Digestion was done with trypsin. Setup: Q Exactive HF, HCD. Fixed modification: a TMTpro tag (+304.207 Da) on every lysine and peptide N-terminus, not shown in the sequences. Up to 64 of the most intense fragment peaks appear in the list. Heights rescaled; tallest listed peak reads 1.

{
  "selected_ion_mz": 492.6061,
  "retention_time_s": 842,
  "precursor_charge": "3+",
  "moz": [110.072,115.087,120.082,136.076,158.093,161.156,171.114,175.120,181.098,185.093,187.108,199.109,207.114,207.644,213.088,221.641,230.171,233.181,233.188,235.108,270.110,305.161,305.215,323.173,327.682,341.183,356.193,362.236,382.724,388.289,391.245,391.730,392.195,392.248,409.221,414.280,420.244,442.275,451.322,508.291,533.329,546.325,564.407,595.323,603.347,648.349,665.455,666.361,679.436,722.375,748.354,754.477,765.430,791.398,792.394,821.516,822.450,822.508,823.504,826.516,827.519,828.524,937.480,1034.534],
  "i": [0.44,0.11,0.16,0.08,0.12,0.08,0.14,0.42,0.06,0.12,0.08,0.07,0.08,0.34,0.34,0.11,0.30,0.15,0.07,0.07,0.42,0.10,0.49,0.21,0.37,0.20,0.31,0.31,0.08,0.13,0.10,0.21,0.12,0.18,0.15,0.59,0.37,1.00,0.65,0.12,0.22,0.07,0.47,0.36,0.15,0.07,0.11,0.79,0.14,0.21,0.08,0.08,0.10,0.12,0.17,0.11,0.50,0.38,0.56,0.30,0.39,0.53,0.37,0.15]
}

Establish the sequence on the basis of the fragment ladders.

At charge 3+, a precursor m/z of 492.6061 gives a neutral mass of 1474.796 Da.

y ions, from the C-terminus, starting at water plus a proton (19.018):
y1 175.120: +156.102 = R
y3 409.221: +234.101 = maybe A + Y, or F + S, or H + P; order not shown
y4 508.291: +99.070 = V
y5 595.323: +87.032 = S
y6 666.361: +71.038 = A
y7 765.430: +99.069 = V
y8 822.450: +57.020 = G
y9 937.480: +115.030 = D
y10 1034.534: +97.054 = P
Remaining mass between the last y ion and MH+: 441.27 = H with the terminal +304.21

Result: HPDGVASV[234.101]R, incomplete where a mass is shown.

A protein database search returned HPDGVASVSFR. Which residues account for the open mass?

234.101 Da is SF, whose residues add up to 234.100.
The peptide's calculated mass is 1474.785 Da.

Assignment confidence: 0.99
Peak labels:
- 175.120: y1
- 409.221: y3
- 508.291: y4
- 595.323: y5
- 666.361: y6
- 765.430: y7
- 822.450: y8
- 937.480: y9
- 1034.534: y10
- 442.275: b1
- 221.641: b1++
- 327.682: b3++
- 356.193: b4++
- 158.093: y1-NH3
- 305.161: y2-NH3
- 392.195: y3-NH3
- 648.349: y6-H2O
- 414.280: a1
- 270.110: internal PDG
- 110.072: immonium H
- 120.082: immonium F
- 305.215: tag ion